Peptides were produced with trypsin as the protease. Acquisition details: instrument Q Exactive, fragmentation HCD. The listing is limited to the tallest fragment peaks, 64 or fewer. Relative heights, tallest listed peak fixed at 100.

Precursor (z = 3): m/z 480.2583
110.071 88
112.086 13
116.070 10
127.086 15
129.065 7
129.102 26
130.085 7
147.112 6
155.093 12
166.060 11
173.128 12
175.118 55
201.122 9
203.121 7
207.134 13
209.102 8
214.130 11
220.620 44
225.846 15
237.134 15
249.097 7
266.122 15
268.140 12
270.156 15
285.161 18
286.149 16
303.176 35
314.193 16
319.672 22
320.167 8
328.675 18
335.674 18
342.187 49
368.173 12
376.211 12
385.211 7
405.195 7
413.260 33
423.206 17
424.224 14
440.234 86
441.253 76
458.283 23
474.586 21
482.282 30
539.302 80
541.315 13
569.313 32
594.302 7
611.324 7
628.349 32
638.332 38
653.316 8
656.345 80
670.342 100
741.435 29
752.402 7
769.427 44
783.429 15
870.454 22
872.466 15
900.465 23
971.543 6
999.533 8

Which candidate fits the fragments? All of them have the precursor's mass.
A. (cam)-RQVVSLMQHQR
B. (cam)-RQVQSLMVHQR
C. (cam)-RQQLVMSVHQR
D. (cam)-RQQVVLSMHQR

Option B. Matched fragment ions of the b and y series: 8 for A, 20 for B, 10 for C and 10 for D.

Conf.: good, 90%
What each peak is:
- H immonium, 110.07
- R-17 immonium, 112.09
- int SL-28, 173.13
- y1, 175.12
- int SL, 201.12
- b1, 214.13
- y3^2+, 220.62
- int VH, 237.13
- int HQ, 266.12
- y4^2+, 270.16
- b4^2+, 285.16
- y2-17, 286.15
- y2, 303.18
- a2, 314.19
- b5-18^2+, 319.67
- b5-17^2+, 320.17
- b5^2+, 328.68
- y5^2+, 335.67
- b2, 342.19
- int MVH, 368.17
- b6-18^2+, 376.21
- a3, 413.26
- y3-17, 423.21
- b3-17, 424.22
- y3, 440.23
- b3, 441.25
- p-17^3+, 474.59
- y4, 539.30
- a4, 541.32
- b4, 569.31
- a5, 628.35
- b5-18, 638.33
- y5-17, 653.32
- b5, 656.35
- y5, 670.34
- a6, 741.44
- b6-17, 752.40
- b6, 769.43
- y6, 783.43
- y7, 870.45
- b7, 900.47
- a8, 971.54
- b8, 999.53